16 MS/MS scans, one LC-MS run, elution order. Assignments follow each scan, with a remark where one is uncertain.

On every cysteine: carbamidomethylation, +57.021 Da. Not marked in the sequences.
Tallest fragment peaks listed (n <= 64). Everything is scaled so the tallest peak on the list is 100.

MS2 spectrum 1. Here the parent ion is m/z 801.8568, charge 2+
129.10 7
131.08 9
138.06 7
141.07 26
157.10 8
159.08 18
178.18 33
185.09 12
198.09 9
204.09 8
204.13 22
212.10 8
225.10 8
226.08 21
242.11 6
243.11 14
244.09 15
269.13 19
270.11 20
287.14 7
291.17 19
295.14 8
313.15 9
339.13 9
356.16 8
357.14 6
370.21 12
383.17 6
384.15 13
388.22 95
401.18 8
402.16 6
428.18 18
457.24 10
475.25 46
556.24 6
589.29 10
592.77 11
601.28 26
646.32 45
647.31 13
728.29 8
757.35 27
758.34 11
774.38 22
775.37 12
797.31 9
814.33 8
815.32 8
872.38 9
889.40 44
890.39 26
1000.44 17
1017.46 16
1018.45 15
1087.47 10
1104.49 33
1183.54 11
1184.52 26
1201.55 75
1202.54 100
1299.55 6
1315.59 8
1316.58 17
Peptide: GTQN(deam)PSQDQGNSPSGK (prob. 0.95)
Backbone bonds with an ion: 13 of 15
Matched peaks: y1-18 = 129.10 | a2 = 131.08 | b2-18 = 141.07 | PS-28 internal = 157.10 | b2 = 159.08 | PS internal = 185.09 | y2 = 204.13 | PSG internal = 242.11 | QN(deam) internal = 244.09 | b3-18 = 269.13 | b3-17 = 270.11 | b3 = 287.14 | y3 = 291.17 | PSQ-18 internal = 295.14 | PSQ internal = 313.15 | GNSP internal = 356.16 | y4-18 = 370.21 | b4-18 = 384.15 | y4 = 388.22 | b4 = 402.16 | QN(deam)PS internal = 428.18 | y5-18 = 457.24 | y5 = 475.25 | PSQDQ internal = 556.24 | y6 = 589.29 | y12-17(2+) = 592.77 | y12(2+) = 601.28 | y7 = 646.32 | y8-17 = 757.35 | y8 = 774.38 | y9-17 = 872.38 | y9 = 889.40 | y10-17 = 1000.44 | y10 = 1017.46 | y11-17 = 1087.47 | y11 = 1104.49 | y12-18 = 1183.54 | y12-17 = 1184.52 | y12 = 1201.55 | y13-17 = 1299.55 | y13 = 1316.58

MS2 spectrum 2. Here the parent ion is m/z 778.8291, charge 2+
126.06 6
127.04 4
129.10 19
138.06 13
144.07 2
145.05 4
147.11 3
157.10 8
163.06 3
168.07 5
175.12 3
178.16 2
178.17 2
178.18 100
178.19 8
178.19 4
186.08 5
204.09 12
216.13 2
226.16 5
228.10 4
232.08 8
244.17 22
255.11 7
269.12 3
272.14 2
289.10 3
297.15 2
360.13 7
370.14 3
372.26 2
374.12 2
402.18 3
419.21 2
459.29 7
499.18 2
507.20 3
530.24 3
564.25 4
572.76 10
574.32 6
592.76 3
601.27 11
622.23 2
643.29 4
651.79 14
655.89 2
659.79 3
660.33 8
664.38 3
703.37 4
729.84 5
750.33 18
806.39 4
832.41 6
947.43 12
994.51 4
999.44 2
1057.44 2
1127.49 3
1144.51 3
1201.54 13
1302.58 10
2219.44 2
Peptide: GVTGS(ph)QDEEDSKPK (prob. 0.99)
Backbone bonds with an ion: 9 of 13; Species: Mus musculus
Matched peaks: a2 = 129.10 | y1 = 147.11 | b2 = 157.10 | y2-18 = 226.16 | y2 = 244.17 | b4-18 = 297.15 | y3 = 372.26 | DEE internal = 374.12 | y4 = 459.29 | y10-98(2+) = 572.76 | y5 = 574.32 | y11-98(2+) = 601.27 | y12-98(2+) = 651.79 | y6 = 703.37 | precursor-98(2+) = 729.84 | y7 = 832.41 | y8 = 947.43 | y10-98 = 1144.51 | y11-98 = 1201.54 | y12-98 = 1302.58

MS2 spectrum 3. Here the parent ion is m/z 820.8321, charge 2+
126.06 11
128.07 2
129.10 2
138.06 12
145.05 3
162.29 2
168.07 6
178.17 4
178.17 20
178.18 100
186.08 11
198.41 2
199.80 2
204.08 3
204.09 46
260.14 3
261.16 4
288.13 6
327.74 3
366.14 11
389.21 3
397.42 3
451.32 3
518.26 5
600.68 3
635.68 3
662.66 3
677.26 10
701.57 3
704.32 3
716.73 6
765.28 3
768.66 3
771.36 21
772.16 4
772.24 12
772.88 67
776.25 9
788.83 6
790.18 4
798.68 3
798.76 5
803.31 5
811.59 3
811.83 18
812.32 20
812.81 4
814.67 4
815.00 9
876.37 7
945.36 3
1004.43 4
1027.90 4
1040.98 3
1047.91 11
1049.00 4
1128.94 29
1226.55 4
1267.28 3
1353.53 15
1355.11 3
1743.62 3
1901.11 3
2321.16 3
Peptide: WTSDM(ox)QGDGEEQNK (prob. 0.90)
Backbone bonds with an ion: 7 of 13
Matched peaks: y1-18 = 129.10 | a2 = 260.14 | y2 = 261.16 | b2 = 288.13 | y3 = 389.21 | y4 = 518.26 | y12(2+) = 677.26 | y6 = 704.32 | b6 = 765.28 | precursor-64(2+) = 788.83 | precursor-18(2+) = 811.83 | precursor-17(2+) = 812.32 | y8 = 876.37 | y9 = 1004.43 | y12 = 1353.53

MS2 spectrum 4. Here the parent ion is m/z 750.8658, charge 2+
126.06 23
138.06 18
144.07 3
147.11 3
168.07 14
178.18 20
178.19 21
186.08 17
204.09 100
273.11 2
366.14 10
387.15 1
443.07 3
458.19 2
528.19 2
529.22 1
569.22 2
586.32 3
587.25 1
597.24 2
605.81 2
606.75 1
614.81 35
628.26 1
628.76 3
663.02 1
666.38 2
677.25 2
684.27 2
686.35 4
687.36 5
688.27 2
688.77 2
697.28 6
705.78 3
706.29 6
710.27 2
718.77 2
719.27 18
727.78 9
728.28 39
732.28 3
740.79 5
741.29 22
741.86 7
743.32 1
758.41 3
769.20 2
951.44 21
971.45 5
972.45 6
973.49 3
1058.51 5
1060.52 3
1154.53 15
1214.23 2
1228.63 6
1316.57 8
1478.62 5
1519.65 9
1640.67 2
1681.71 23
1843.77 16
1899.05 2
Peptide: E(me)EPASGSAATPAAAEK (prob. 0.45) or EE(me)PASGSAATPAAAEK (prob. 0.45)
Localization is not certain.
Species: Mus musculus
Matched peaks (top candidate): y1 = 147.11 | b2 = 273.11 | y6 = 586.32 | y14-18(2+) = 605.81 | y14(2+) = 614.81 | precursor-18(2+) = 741.86 | b8 = 743.32 | y8 = 758.41 | y11 = 973.49 | y12 = 1060.52 | b13 = 1154.53 | y14 = 1228.63

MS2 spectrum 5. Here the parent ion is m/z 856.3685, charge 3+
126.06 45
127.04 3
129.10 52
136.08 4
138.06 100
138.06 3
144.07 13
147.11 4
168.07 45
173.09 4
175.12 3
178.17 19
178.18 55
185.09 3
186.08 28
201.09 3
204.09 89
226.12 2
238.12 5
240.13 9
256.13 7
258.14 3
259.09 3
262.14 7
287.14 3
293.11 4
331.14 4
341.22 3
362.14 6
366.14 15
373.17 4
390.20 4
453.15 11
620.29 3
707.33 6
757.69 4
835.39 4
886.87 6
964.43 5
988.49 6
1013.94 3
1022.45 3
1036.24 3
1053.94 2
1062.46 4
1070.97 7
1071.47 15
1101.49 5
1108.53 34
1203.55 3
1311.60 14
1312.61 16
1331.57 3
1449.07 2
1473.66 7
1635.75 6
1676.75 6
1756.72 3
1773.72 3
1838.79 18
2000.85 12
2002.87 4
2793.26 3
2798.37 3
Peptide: AEKPSALNS(ph)EEETHEQSTEQDK (prob. 0.65) or AEKPS(ph)ALNSEEETHEQSTEQDK (prob. 0.20)
Localization is not certain.
Species: Mus musculus
Matched peaks (top candidate): y1-18 = 129.10 | y1 = 147.11 | a2 = 173.09 | b2 = 201.09 | y2 = 262.14 | y3-17 = 373.17 | y3 = 390.20 | y5 = 620.29 | y6 = 707.33 | y7 = 835.39 | y15-98(2+) = 886.87 | y8 = 964.43 | y18-98(2+) = 1022.45 | y19-98(2+) = 1070.97 | y19-98(2+) isotope = 1071.47 | y9 = 1101.49 | y11 = 1331.57

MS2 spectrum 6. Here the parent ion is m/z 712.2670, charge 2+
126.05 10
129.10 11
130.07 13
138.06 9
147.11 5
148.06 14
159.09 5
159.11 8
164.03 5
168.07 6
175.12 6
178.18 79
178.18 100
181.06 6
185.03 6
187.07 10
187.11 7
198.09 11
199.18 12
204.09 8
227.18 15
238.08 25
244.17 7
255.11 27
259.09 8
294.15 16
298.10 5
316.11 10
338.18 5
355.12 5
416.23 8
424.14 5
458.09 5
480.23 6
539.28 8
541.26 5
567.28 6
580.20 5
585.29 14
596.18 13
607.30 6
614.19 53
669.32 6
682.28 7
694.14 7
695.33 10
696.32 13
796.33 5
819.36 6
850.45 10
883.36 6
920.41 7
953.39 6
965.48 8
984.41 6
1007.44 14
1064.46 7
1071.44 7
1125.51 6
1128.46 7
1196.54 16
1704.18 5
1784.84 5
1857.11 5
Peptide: S(ph)QGSTSNSDWM(ox)K (prob. 0.90)
Backbone bonds with an ion: 9 of 11; Species: Mus musculus
Matched peaks: y1-18 = 129.10 | y1 = 147.11 | imm. W = 159.09 | b2-98 = 198.09 | b3-98 = 255.11 | y2 = 294.15 | y3-64 = 416.23 | y3 = 480.23 | y5 = 682.28 | y6 = 796.33 | y7-64 = 819.36 | y7 = 883.36 | y8-64 = 920.41 | y8 = 984.41 | y9-64 = 1007.44 | y10-64 = 1064.46 | y9 = 1071.44 | y10 = 1128.46

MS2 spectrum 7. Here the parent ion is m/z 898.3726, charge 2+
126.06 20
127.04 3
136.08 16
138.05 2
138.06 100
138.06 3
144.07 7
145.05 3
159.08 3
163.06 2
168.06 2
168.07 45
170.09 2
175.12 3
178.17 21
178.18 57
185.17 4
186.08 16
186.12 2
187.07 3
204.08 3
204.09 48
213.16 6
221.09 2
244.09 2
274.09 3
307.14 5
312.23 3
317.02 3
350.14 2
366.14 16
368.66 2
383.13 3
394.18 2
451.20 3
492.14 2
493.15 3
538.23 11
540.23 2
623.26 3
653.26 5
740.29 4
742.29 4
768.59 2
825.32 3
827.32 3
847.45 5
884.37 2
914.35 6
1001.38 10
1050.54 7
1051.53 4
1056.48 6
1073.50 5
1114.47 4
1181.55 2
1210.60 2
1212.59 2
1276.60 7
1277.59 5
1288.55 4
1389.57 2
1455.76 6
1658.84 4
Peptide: DAYGTSSLSSSSN(deam)SGSCK (prob. 0.99)
Backbone bonds with an ion: 13 of 17
Matched peaks: imm. Y = 136.08 | a2 = 159.08 | b2 = 187.07 | y2 = 307.14 | b3 = 350.14 | y3 = 394.18 | y4 = 451.20 | y5 = 538.23 | y6 = 653.26 | y7 = 740.29 | y8 = 827.32 | y9 = 914.35 | y10 = 1001.38 | y11 = 1114.47 | y14 = 1389.57

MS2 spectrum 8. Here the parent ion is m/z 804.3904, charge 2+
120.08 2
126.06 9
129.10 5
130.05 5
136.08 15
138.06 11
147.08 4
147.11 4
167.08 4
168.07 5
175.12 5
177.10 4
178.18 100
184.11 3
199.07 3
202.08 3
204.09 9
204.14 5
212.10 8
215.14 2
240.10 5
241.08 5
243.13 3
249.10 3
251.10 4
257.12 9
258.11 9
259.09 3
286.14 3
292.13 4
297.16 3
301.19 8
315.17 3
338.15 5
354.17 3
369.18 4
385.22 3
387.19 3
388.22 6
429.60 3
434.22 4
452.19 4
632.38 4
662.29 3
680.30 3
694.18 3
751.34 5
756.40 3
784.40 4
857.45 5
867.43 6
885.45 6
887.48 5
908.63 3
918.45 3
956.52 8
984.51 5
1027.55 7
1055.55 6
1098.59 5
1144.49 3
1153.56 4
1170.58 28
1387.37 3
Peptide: RVEAAQETVADYQQ (prob. 0.99)
Backbone bonds with an ion: 7 of 13
Matched peaks: y1-17 = 130.05 | imm. Y = 136.08 | y1 = 147.08 | y2-18 = 257.12 | y2-17 = 258.11 | VAD internal = 286.14 | b3 = 385.22 | TVAD internal = 387.19 | b8-18(2+) = 434.22 | a7 = 756.40 | b7 = 784.40 | a8 = 857.45 | b8-18 = 867.43 | b8 = 885.45 | a9 = 956.52 | b9 = 984.51 | a10 = 1027.55 | b10 = 1055.55 | b11-17 = 1153.56 | b11 = 1170.58

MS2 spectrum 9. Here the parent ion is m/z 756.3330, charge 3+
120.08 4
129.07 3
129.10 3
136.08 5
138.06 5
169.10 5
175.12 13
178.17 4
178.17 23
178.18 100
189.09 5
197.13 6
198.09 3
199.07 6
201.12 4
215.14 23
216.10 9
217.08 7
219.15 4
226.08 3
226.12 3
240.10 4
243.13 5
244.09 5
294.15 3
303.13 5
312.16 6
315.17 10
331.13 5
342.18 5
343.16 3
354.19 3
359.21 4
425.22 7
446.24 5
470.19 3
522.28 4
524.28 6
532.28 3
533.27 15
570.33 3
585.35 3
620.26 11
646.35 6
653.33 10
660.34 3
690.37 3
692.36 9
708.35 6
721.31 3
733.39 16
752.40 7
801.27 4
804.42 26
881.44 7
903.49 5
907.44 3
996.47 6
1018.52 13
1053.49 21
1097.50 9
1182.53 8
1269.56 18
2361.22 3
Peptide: RQS(ph)S(ph)VTSQSQDVASLSSPSR (prob. 0.95)
Backbone bonds with an ion: 9 of 19; Species: Mus musculus
Matched peaks: y1 = 175.12 | SQS internal = 303.13 | y6-17(2+) = 315.17 | SQD internal = 331.13 | y3-17 = 342.18 | QDV internal = 343.16 | b3-98 = 354.19 | y3 = 359.21 | y4 = 446.24 | y5 = 533.27 | b5-98 = 620.26 | y6 = 646.35 | y7 = 733.39 | b6-18 = 801.27 | y8 = 804.42 | y9 = 903.49 | y10 = 1018.52

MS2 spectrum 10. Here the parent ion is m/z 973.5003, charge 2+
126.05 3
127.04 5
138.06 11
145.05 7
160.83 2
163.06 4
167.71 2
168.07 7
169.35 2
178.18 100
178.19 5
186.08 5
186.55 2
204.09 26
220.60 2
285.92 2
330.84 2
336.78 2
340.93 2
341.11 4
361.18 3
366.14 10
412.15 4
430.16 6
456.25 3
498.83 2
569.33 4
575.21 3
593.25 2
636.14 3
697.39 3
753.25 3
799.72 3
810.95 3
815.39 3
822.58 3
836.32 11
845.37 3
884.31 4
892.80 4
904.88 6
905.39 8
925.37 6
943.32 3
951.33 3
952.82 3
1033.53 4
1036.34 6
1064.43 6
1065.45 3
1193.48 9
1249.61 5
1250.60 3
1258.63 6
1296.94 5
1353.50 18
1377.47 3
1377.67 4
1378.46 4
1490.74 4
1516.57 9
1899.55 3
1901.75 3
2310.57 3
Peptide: AAAELLQSQ(deam)GSQAGGSQTLK (prob. 0.40)
Matched peaks: b5 = 456.25 | b6 = 569.33 | b7 = 697.39 | y11 = 1033.53 | y13 = 1249.61 | y14 = 1377.67 | y15 = 1490.74

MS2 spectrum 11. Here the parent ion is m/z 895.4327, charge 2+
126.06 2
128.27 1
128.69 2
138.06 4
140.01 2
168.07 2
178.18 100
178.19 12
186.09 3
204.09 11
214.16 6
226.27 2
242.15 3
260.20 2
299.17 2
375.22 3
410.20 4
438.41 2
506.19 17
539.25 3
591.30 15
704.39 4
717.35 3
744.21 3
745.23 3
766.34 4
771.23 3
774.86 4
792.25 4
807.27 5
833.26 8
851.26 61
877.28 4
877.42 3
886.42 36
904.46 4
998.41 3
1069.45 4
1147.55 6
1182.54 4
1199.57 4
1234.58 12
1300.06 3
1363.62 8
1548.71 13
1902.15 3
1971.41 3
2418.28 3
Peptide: QIGQESNEEAISEDLK (prob. 0.99)
Backbone bonds with an ion: 10 of 15; Species: Mus musculus
Matched peaks: a2 = 214.16 | b2 = 242.15 | y2 = 260.20 | b3 = 299.17 | y3 = 375.22 | b4-17 = 410.20 | b5-17 = 539.25 | y5 = 591.30 | y6 = 704.39 | y14-17(2+) = 766.34 | y14(2+) = 774.86 | precursor-18(2+) = 886.42 | y8 = 904.46 | b9-17 = 998.41 | b10-17 = 1069.45 | y10 = 1147.55 | b11-17 = 1182.54 | b11 = 1199.57 | y11 = 1234.58 | y12 = 1363.62 | y14 = 1548.71

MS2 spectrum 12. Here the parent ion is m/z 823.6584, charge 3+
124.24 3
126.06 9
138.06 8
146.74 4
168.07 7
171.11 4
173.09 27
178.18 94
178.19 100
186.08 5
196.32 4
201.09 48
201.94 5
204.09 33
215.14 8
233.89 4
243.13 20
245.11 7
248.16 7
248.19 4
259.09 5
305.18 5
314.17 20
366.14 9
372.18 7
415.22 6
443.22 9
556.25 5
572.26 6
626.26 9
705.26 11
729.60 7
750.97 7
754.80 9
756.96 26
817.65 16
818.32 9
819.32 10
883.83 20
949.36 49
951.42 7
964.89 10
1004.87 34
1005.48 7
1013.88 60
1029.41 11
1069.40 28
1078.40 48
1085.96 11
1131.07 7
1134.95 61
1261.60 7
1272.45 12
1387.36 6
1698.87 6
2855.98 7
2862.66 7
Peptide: AELEEMEEVHPS(ph)DEEEEETK (prob. 0.65) or AELEEMEEVHPSDEEEEET(ph)K (prob. 0.10)
Localization is not certain.
Matched peaks (top candidate): a2 = 173.09 | b2 = 201.09 | EL-28 internal = 215.14 | EL internal = 243.13 | y4-17(2+) = 245.11 | y2 = 248.16 | EE internal = 259.09 | b3 = 314.17 | ELE internal = 372.18 | a4 = 415.22 | b4 = 443.22 | b5 = 572.26 | y11(2+) = 705.26 | y12(2+) = 754.80 | y18(3+) = 756.96 | precursor-18(3+) = 817.65 | y13(2+) = 819.32 | y14(2+) = 883.83 | y15(2+) = 949.36 | y16-98(2+) = 964.89 | y16-18(2+) = 1004.87 | y16(2+) = 1013.88 | y17-98(2+) = 1029.41 | y17-18(2+) = 1069.40 | y17(2+) = 1078.40 | y18-98(2+) = 1085.96 | y18(2+) = 1134.95 | y10 = 1272.45

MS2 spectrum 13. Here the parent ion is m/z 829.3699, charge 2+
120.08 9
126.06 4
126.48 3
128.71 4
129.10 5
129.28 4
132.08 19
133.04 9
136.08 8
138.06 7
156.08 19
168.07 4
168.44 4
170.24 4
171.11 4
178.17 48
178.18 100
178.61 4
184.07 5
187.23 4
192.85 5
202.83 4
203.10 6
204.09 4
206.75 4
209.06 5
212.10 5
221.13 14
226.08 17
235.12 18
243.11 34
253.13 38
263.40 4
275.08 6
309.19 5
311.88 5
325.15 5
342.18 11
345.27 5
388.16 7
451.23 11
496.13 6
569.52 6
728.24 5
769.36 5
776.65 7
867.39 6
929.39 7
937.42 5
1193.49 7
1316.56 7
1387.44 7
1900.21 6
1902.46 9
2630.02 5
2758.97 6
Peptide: NQVCNLCGFNPTPH (prob. 0.99)
Backbone bonds with an ion: 7 of 13
Matched peaks: imm. F = 120.08 | imm. C(cam) = 133.04 | y1 = 156.08 | b2-17 = 226.08 | y2-18 = 235.12 | b2 = 243.11 | y2 = 253.13 | b3-17 = 325.15 | b3 = 342.18 | QVC internal = 388.16 | y4 = 451.23 | y7 = 769.36 | y8 = 929.39 | y11 = 1316.56

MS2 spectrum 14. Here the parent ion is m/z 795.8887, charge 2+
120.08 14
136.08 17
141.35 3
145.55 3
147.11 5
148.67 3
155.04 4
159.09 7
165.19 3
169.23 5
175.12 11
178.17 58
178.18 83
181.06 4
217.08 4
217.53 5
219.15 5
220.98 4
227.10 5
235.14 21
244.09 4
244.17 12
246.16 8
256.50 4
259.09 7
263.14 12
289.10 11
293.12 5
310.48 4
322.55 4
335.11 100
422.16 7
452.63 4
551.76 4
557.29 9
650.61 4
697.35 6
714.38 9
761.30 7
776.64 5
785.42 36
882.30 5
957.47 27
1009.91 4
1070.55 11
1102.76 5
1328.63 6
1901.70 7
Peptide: VYEEIGDAPELEAR (prob. 0.99)
Backbone bonds with an ion: 7 of 13; Species: Mus musculus
Matched peaks: imm. Y = 136.08 | y1 = 175.12 | a2 = 235.14 | GDA internal = 244.09 | y2 = 246.16 | b2 = 263.14 | YEE internal = 422.16 | y6-17 = 697.35 | y6 = 714.38 | y7 = 785.42 | y9 = 957.47 | y10 = 1070.55 | y12 = 1328.63

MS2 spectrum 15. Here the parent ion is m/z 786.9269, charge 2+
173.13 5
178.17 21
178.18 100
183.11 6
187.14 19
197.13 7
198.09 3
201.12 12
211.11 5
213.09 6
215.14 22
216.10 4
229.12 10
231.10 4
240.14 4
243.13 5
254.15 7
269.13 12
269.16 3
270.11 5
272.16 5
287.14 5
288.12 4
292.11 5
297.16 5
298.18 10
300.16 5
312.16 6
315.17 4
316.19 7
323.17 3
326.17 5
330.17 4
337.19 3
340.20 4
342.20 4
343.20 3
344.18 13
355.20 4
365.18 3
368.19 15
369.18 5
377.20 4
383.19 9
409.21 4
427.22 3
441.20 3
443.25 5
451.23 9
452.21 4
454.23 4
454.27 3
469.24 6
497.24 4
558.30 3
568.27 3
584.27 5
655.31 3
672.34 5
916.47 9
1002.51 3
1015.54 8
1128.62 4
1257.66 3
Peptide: ITTEIVMLNPANTR (prob. 0.99)
Backbone bonds with an ion: 5 of 13
Matched peaks: a2 = 187.14 | b2-18 = 197.13 | b2 = 215.14 | ANT-18 internal = 269.13 | ANT internal = 287.14 | b3-18 = 298.18 | b3 = 316.19 | TEI-18 internal = 326.17 | EIV internal = 342.20 | TEI internal = 344.18 | b4-18 = 427.22 | TEIV internal = 443.25 | y6 = 672.34 | y8 = 916.47 | y10 = 1128.62 | y11 = 1257.66

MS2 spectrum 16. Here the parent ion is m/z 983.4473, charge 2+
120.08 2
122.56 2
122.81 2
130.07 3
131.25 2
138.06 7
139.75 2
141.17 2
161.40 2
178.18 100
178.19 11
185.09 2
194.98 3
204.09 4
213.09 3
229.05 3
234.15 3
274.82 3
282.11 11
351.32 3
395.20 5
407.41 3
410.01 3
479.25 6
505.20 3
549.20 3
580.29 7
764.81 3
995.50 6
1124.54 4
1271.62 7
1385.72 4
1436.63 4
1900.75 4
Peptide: TT(ph)SPDLFESQSLTSASSK (prob. 0.40) or T(ph)TSPDLFESQSLTSASSK (prob. 0.30) or TTS(ph)PDLFESQSLTSASSK (prob. 0.20)
Localization is not certain.
Species: Mus musculus
Matched peaks (top candidate): imm. F = 120.08 | b2-98 = 185.09 | y2 = 234.15 | y5 = 479.25 | y6 = 580.29 | y10 = 995.50 | y11 = 1124.54 | y12 = 1271.62

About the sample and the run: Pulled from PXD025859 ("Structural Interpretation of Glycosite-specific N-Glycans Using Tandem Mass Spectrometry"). The sample: organism: Mus musculus; material: brain; treatment: fucosidase. Digestion protease: trypsin. Which instrument and fragmentation? Orbitrap Fusion Lumos and HCD.